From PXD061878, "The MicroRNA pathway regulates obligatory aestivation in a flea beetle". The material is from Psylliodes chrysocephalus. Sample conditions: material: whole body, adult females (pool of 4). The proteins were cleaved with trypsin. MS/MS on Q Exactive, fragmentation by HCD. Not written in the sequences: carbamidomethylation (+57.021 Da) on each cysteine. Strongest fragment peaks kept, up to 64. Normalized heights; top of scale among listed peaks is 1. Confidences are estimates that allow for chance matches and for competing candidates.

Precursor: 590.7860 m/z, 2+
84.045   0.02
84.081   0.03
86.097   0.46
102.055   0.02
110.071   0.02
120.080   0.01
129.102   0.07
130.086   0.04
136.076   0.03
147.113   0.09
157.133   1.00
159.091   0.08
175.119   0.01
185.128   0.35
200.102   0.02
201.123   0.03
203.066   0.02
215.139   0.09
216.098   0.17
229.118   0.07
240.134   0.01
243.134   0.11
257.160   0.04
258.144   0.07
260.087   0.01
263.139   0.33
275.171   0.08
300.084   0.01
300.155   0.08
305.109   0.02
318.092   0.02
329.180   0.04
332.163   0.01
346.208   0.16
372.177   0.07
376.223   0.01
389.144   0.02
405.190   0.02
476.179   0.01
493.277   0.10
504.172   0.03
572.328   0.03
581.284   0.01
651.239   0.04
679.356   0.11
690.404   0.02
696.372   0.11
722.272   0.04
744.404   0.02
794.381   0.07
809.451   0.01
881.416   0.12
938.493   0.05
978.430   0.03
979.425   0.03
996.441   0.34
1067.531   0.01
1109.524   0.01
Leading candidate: ALDSDWFAQK - 99%
Mods: none; Theoretical neutral mass: 1179.5560 Da; Precursor error: +1.2 ppm; Explained intensity: 74%; Bonds covered: 9 of 9; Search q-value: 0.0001; From protein: acetyl-CoA C-acyltransferase (PSYICH_LOCUS14316, A0A9P0DD85); Protein positions: 388-397; Measured neutral mass: 1179.557 Da; Stretches of unproven order: none
Peak identities:
imm Q-NH3: 84.045
imm K-NH3: 84.081
imm L/I: 86.097
imm F: 120.080
y1-H2O: 129.102
y1-NH3: 130.086
y1: 147.113
a2: 157.133
imm W: 159.091
b2: 185.128
int. AQ: 200.102
int. LD-CO: 201.123
int. DS: 203.066
int. LD: 229.118
y2-H2O: 257.160
y2-NH3: 258.144
y2: 275.171
int. DSD-H2O: 300.084
b3: 300.155
int. DSD: 318.092
y3-NH3: 329.180
y3: 346.208
int. SDW: 389.144
int. WFA: 405.190
y4: 493.277
int. DSDW: 504.172
y5: 679.356
y6: 794.381
y7: 881.416
y8-H2O: 978.430
y8: 996.441
y9: 1109.524
Further peaks fit a co-eluting peptide: IEEIPAYAFK, 2+, precursor 590.82. Ions: b2 243.134, b3 372.177, y6 696.372, y7 809.451, y8 938.493